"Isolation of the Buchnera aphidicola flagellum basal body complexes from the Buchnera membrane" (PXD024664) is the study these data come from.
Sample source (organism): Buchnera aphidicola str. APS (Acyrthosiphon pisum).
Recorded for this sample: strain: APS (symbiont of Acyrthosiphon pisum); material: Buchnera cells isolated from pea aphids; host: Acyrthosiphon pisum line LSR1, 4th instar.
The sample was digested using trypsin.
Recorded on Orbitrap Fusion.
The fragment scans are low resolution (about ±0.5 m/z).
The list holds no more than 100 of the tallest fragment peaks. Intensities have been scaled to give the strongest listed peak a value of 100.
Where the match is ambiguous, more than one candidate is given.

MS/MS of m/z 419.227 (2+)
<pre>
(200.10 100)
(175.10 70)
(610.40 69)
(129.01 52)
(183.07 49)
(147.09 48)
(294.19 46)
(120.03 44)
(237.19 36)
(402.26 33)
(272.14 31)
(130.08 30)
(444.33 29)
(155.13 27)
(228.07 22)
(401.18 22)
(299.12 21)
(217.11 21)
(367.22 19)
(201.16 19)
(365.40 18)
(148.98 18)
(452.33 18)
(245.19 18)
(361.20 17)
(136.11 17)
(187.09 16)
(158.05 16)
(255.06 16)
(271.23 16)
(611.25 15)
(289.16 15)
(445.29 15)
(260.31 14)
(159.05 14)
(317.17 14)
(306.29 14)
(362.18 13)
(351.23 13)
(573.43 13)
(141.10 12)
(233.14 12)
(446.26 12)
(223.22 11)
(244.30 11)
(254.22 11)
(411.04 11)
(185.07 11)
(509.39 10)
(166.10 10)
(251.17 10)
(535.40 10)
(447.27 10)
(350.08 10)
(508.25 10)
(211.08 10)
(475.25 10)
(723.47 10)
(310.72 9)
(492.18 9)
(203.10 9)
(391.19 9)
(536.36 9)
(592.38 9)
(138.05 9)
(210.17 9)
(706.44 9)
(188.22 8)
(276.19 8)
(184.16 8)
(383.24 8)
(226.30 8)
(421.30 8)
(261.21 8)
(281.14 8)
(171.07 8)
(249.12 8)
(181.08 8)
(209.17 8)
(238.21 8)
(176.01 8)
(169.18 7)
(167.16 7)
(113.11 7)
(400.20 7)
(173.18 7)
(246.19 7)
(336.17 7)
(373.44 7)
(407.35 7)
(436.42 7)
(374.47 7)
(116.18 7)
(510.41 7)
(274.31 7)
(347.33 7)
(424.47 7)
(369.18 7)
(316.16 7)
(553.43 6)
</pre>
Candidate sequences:
1. NLGTSAFK (confidence 0.99)
Chemical formula: C37H60N10O12; Calculated mass: 836.4392 Da; Matched intensity: 30%; Backbone bonds with an ion: 7 of 7; Precursor neutral mass: 836.439 Da
Annotation: {"y1 +K": 147.09, "y2 +F": 294.19, "y3 +A": 365.40, "y4 +S": 452.33, "y5 +T": 553.43, "y6 +G": 610.40, "y7 +L": 723.47, "b2 +NL": 228.07, "y1-18": 129.01, "y2-18": 276.19, "y3-18": 347.33, "b2-18": 210.17, "b2-17": 211.08, "b4-17": 369.18, "a2": 200.10, "immonium F": 120.03, "y6 M+1": 611.25}